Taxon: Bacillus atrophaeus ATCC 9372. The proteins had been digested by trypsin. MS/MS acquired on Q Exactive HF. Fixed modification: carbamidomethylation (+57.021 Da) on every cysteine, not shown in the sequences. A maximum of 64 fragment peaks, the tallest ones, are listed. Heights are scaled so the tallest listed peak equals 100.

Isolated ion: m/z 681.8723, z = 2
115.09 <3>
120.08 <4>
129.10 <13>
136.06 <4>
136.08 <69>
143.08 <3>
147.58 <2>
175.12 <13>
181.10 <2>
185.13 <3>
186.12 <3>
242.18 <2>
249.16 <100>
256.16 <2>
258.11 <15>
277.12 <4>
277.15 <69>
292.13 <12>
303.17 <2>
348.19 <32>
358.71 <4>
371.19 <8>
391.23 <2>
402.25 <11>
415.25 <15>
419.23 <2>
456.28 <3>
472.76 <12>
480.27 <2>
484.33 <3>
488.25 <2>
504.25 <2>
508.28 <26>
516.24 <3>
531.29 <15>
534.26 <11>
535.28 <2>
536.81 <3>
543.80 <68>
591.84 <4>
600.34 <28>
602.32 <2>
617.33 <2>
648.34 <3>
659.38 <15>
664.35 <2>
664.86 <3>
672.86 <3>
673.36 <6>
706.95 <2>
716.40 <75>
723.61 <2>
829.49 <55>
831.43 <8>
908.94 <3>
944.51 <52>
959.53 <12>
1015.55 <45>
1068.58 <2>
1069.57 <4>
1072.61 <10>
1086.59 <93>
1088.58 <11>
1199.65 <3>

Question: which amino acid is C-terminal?
Arginine, written R.

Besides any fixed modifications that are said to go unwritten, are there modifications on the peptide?
No, nothing to report.

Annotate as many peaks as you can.
m/z 175.12: y1 +R
m/z 402.25: y3 +NI
m/z 531.29: y4 +E
m/z 659.38: y5 +K
m/z 716.40: y6 +G
m/z 358.71: y6(2+)
m/z 829.49: y7 +L
m/z 415.25: y7(2+)
m/z 944.51: y8 +D
m/z 472.76: y8(2+)
m/z 1015.55: y9 +A
m/z 508.28: y9(2+)
m/z 1086.59: y10 +A
m/z 543.80: y10(2+)
m/z 600.34: y11(2+) +L
m/z 277.15: b2 +YL
m/z 348.19: b3 +A
m/z 419.23: b4 +A
m/z 534.26: b5 +D
m/z 1068.58: y10-H2O
m/z 1069.57: y10-NH3
m/z 516.24: b5-H2O
m/z 249.16: a2
m/z 391.23: a4
m/z 673.36: prec-NH3(2+)
m/z 115.09: AA-CO internal
m/z 143.08: AA internal
m/z 185.13: LA internal
m/z 186.12: GK internal
m/z 256.16: LAA internal
m/z 258.11: AAD internal
m/z 371.19: LAAD internal
m/z 136.08: imm. Y

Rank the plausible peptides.
YLAADLGKENIR, probability 0.99
Another precursor seems to contribute: YQIKDVINQSR, charge 2, m/z 682.37; its peaks: b2 292.13, b5 648.34, y7 831.43, y8 959.53, y9 1072.61